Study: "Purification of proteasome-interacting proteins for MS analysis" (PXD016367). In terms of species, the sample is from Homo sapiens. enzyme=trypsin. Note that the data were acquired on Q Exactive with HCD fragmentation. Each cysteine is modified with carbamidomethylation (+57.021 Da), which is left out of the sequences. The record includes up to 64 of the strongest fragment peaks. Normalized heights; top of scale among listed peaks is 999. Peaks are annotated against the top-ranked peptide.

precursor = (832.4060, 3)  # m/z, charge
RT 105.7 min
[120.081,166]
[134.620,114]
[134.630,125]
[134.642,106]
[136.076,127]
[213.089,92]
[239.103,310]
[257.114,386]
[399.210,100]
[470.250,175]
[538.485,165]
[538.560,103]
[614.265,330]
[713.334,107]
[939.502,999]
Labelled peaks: 239.10 b2-H2O, 257.11 b2, 399.21 y3, 470.25 y9^2, 614.27 b5, 713.33 b6, 939.50 y9
Interpretation: [+26.0157]-ETIEDVEEMLNNLPGVTSVHSR
Confidence: 40%
Observed mass: 2494.196 Da